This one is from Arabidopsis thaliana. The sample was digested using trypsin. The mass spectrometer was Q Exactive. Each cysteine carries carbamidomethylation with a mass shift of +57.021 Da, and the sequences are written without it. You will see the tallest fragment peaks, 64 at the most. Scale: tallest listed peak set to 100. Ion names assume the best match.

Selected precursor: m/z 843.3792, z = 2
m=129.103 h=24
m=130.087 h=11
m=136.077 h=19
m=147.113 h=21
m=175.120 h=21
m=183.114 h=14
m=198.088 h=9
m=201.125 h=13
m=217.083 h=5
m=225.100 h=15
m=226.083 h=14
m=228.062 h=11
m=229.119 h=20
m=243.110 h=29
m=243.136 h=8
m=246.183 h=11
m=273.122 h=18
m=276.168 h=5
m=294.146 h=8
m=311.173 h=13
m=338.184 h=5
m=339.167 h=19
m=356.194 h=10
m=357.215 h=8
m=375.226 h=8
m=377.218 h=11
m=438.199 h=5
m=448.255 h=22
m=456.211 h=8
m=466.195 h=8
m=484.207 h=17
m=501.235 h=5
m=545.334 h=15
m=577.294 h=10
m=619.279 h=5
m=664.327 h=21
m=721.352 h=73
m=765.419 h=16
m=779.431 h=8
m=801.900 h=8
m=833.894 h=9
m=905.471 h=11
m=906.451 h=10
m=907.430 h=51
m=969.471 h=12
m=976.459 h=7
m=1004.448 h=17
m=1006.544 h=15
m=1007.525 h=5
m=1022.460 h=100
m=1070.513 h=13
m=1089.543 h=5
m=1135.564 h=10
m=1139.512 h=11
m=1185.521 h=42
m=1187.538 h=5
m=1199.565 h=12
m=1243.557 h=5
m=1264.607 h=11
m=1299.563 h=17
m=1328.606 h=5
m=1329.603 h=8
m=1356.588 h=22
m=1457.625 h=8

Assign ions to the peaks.
175.120 y1 +R; 276.168 y2 +T; 377.218 y3 +T; 448.255 y4 +A; 577.294 y5 +E; 664.327 y6 +S; 721.352 y7 +G; 907.430 y8 +W; 1022.460 y9 +S(fo); 1185.521 y10 +Y; 1299.563 y11 +N; 1356.588 y12 +G; 1457.625 y13 +T; 229.119 b2 +LD; 501.235 b5 +TGN; 1004.448 y9-H2O; 484.207 b5-NH3; 201.125 a2; 217.083 internal DT; 273.122 internal TGN; 136.077 Imm-Y

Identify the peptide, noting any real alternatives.
LDTGNYS(fo)WGSEATTR
Confidence: probable, 90%
Next best: -

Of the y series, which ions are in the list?
y1, y2, y3, y4, y5, y6, y7, y8, y9, y10, y11, y12 and y13.